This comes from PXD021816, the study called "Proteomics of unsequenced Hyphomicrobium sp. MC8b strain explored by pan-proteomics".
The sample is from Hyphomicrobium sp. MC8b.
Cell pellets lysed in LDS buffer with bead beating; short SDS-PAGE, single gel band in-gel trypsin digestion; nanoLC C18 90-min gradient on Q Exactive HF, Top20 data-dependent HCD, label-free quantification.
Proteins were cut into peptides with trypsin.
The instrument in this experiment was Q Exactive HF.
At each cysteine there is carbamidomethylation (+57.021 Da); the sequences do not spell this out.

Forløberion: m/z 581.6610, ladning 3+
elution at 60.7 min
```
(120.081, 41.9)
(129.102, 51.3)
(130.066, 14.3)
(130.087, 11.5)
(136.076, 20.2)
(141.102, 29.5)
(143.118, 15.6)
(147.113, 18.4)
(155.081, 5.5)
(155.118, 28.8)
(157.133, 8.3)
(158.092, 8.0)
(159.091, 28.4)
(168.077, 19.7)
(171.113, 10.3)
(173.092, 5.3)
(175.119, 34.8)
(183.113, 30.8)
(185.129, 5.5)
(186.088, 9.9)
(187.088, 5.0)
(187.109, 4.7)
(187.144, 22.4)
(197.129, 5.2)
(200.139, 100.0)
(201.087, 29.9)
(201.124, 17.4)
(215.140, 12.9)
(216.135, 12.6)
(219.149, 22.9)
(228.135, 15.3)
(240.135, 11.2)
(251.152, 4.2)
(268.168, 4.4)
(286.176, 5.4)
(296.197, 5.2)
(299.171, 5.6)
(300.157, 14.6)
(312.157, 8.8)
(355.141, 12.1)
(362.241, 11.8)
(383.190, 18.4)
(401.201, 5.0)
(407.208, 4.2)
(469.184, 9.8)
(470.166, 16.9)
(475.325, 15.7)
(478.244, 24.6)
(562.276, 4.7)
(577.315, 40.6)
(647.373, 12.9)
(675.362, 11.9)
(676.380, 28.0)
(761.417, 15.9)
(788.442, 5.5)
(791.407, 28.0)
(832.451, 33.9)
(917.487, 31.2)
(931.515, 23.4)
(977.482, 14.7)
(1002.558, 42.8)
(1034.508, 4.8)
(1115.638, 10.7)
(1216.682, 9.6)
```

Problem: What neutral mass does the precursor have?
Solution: Applying (m/z − 1.00728) × 3 yields 1741.961 Da.

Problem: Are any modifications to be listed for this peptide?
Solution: No, nothing to report.

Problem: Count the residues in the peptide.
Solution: 17 amino acid residues.

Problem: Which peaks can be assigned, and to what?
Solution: 147.113 -> y1 | 362.241 -> y3 | 475.325 -> y4 | 647.373 -> y6 | 761.417 -> y7 | 832.451 -> y8 | 931.515 -> y9 | 1002.558 -> y10 | 1115.638 -> y11 | 1216.682 -> y12 | 228.135 -> b2 | 299.171 -> b3 | 129.102 -> y1-H2O | 130.087 -> y1-NH3 | 200.139 -> a2 | 268.168 -> TIA-H2O internal | 286.176 -> TIA internal | 300.157 -> AEV internal | 401.201 -> AEVT internal

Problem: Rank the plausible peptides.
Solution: NIAEVTIAVANGDLSKK
Confidence in the match: almost certain, 99%
Alternative assignments: nothing close

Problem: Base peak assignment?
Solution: The peak at m/z 200.139 belongs to a2, i.e. the first 2 residues (NI), charge 1+, minus CO.

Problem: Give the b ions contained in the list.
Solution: b2 and b3.

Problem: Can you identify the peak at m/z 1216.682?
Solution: The signal at m/z 1216.682 corresponds to y12, namely the last 12 residues (TIAVANGDLSKK), charge 1+.